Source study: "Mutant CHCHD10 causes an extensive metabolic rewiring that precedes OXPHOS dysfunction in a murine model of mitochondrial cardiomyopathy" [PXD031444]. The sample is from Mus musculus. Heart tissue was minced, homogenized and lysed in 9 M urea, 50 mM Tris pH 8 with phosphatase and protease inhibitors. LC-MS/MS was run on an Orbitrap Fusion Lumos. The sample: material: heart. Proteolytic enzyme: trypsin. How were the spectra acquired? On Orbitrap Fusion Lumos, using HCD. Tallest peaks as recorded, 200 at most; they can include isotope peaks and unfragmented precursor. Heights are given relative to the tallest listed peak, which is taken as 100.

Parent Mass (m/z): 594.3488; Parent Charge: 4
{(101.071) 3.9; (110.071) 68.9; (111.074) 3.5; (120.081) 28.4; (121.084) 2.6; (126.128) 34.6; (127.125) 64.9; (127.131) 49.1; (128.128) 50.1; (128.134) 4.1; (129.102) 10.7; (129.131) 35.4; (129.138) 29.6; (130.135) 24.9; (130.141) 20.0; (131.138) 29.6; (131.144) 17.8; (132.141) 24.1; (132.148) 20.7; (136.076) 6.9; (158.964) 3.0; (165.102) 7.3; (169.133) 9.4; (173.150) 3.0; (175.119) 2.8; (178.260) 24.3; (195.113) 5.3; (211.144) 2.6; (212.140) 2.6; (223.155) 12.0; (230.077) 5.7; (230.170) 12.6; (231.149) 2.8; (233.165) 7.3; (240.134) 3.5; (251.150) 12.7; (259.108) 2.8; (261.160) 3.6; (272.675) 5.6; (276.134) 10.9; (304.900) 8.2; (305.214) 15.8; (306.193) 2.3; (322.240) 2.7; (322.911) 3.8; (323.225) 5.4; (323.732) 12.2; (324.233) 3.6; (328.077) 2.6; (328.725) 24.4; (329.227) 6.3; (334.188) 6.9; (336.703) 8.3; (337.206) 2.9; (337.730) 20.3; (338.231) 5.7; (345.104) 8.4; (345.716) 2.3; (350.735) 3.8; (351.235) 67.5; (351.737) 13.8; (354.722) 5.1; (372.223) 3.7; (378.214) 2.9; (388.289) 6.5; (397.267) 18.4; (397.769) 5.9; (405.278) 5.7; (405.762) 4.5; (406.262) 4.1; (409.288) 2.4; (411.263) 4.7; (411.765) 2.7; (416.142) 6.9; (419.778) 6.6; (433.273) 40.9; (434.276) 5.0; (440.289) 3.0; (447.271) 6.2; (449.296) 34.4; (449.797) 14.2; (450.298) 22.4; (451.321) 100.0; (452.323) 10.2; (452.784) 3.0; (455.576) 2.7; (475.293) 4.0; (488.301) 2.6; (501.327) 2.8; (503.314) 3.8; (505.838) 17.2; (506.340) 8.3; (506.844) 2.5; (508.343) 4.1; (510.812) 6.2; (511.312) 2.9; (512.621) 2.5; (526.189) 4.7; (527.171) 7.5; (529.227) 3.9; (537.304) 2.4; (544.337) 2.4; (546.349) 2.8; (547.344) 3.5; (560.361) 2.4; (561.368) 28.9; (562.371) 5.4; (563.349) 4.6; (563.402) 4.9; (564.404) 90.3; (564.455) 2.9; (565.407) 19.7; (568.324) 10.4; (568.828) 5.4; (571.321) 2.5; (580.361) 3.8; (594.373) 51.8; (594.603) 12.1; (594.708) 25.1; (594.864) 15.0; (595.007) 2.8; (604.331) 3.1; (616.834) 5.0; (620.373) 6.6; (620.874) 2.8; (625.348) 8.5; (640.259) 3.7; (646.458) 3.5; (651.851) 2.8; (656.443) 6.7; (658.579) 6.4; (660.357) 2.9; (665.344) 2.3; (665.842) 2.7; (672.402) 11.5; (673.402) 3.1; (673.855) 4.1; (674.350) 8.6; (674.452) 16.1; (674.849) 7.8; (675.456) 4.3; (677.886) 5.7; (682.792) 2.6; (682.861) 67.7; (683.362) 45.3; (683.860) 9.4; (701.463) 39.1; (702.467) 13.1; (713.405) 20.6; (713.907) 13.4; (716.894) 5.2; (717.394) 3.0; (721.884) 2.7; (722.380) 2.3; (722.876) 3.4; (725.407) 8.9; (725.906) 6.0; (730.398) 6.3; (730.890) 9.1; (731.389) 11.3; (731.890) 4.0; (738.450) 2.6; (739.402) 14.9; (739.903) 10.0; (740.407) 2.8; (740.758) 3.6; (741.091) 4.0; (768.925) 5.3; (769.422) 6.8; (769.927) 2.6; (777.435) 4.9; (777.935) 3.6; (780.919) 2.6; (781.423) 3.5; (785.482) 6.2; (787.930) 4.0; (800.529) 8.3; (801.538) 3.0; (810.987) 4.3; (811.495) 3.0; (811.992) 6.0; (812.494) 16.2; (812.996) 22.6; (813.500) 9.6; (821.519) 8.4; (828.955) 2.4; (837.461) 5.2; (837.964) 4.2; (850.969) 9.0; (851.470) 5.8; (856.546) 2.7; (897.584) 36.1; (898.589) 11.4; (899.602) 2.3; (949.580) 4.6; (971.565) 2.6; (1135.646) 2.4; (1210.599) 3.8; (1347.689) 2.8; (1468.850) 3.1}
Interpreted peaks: a1 101.071, Imm-H 110.071, Imm-H isotope 111.074, Imm-F 120.081, Imm-F isotope 121.084, reporter 126.128, reporter 127.125, reporter 127.131, reporter 128.128, reporter 128.134, reporter 129.131, reporter 129.138, reporter 130.135, reporter 130.141, reporter 131.138, reporter 131.144, reporter 132.141, reporter 132.148, int(LP) 211.144, int(HL-CO) 223.155, int(DN) 230.077, int(LF-CO) 233.165, int(HL) 251.150, int(LF) 261.160, b2-NH3²⁺ 272.675, int(FQ) 276.134, cleaved tag 305.214, b3-H2O²⁺ 328.725, b3-H2O²⁺ isotope 329.227, int(PVH) 334.188, b3²⁺ 337.730, b3²⁺ isotope 338.231, int(DND) 345.104, y3²⁺ 351.235, y3²⁺ isotope 351.737, b4²⁺ 411.263, b4²⁺ isotope 411.765, int(ADND) 416.142, int(LPVH) 447.271, y5²⁺ 449.296, y5²⁺ isotope 449.797, y1 451.321, y1 isotope 452.323, b5²⁺ 475.293, y6²⁺ 505.838, y6²⁺ isotope 506.340, y6²⁺ 2nd isotope 506.844, b6²⁺ 510.812, b6²⁺ isotope 511.312, b2-NH3 544.337, b2 561.368, b2 isotope 562.371, y7²⁺ 563.349, y2 564.404, y2 isotope 565.407, b7²⁺ 568.324, b7²⁺ isotope 568.828, b13³⁺ 604.331, b8-NH3²⁺ 616.834, y8²⁺ 620.373, y8²⁺ isotope 620.874, b8²⁺ 625.348, a3 646.458, b3-H2O 656.443, b9-H2O²⁺ 673.855, b9-NH3²⁺ 674.350, b3 674.452, b9-NH3²⁺ isotope 674.849, b3 isotope 675.456, y9²⁺ 677.886, b9²⁺ 682.861, b9²⁺ isotope 683.362, b9²⁺ 2nd isotope 683.860, y3 701.463, y3 isotope 702.467, y10²⁺ 713.405, y10²⁺ isotope 713.907, b10-H2O²⁺ 730.398, b10-NH3²⁺ 730.890, b10-NH3²⁺ isotope 731.389, b10-NH3²⁺ 2nd isotope 731.890, b10²⁺ 739.402, b10²⁺ isotope 739.903, b10²⁺ 2nd isotope 740.407, y11-NH3²⁺ 768.925, y11-NH3²⁺ isotope 769.422, y11-NH3²⁺ 2nd isotope 769.927, y11²⁺ 777.435, y11²⁺ isotope 777.935, b11²⁺ 787.930, y4 800.529, y4 isotope 801.538, b4 821.519, b12-NH3²⁺ 828.955, b12²⁺ 837.461, b12²⁺ isotope 837.964, y12²⁺ 850.969, y12²⁺ isotope 851.470, y5 897.584, y5 isotope 898.589, b5 949.580, b7 1135.646, b9-NH3 1347.689
Candidate peptides:
* QK[TMTpro]LFQADNDLPVHLK[TMTpro] (95%)
PTMs: a TMTpro tag on K2 and a TMTpro tag on K15
Formula: C96[13C]14H178N24[15N]4O29
Theoretical neutral mass: 2373.3666 Da
Error: -0.2 ppm
Cleavages seen: 13 of 14
From protein: Cytochrome c oxidase subunit 7A1, mitochondrial (Cox7a1, P56392)
Residues: 30-44
Taxon: Mus musculus
Measured neutral mass: 2373.366 Da